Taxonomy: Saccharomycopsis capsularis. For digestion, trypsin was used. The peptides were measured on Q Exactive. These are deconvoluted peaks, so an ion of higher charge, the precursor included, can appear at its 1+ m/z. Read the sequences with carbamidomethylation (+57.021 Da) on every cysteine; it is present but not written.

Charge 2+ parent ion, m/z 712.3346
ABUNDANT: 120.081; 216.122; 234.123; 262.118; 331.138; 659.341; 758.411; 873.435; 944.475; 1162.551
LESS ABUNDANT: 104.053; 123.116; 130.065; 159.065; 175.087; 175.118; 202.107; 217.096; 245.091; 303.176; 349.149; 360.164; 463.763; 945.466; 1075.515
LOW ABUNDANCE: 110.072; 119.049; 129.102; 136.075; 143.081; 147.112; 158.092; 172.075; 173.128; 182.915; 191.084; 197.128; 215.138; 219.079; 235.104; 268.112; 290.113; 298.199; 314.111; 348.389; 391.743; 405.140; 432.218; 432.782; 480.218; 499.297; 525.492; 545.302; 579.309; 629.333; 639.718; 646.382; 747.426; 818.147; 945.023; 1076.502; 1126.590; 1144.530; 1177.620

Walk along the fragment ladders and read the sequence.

Precursor m/z 712.3346 at 2+ works out to 1422.655 Da neutral mass.

From a start of water plus a proton (19.018), the y ions read from the C-terminal end:
y1 175.118: +156.100 = R
y ion 303.176: +128.058 = a gap consistent with Q, or A + G
y ion 432.218: +129.042 = E
y ion 545.302: +113.084 = L/I
y ion 659.341: +114.039 = N
y ion 758.411: +99.070 = V
y ion 873.435: +115.024 = D
y ion 944.475: +71.040 = A
y ion 1075.515: +131.040 = M
y ion 1162.551: +87.036 = S
Spacing between the final y ion and MH+: 261.11 = a gap consistent with F + N

The b-ion series, read from the N-terminus, with a start of 1.007 (one proton):
b2 262.118: +261.111 = a gap consistent with F + N
b3 349.149: +87.031 = S

What the steps support is [261.111]SMADVNLE[128.058]R; they leave the rest open. L = Leu or Ile.

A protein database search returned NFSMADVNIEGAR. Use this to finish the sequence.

NF accounts for the 261.111 gap (calc. 261.111).
GA accounts for the 128.058 gap (calc. 128.059).
The peptide's calculated mass is 1422.656 Da.

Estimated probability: 99%
Ion assignments: 104.05: Imm-M | 120.08: Imm-F | 158.09: y1-NH3 | 175.12: y1 | 191.08: internal SM-CO | 217.10: internal FS-H2O | 219.08: internal SM | 234.12: a2 | 235.10: internal FS | 245.09: b2-NH3 | 262.12: b2 | 290.11: internal SMA | 303.18: y3 | 331.14: b3-H2O | 349.15: b3 | 405.14: internal SMAD | 432.22: y4 | 545.30: y5 | 659.34: y6 | 758.41: y7 | 873.44: y8 | 944.48: y9 | 1075.52: y10 | 1144.53: y11-H2O | 1162.55: y11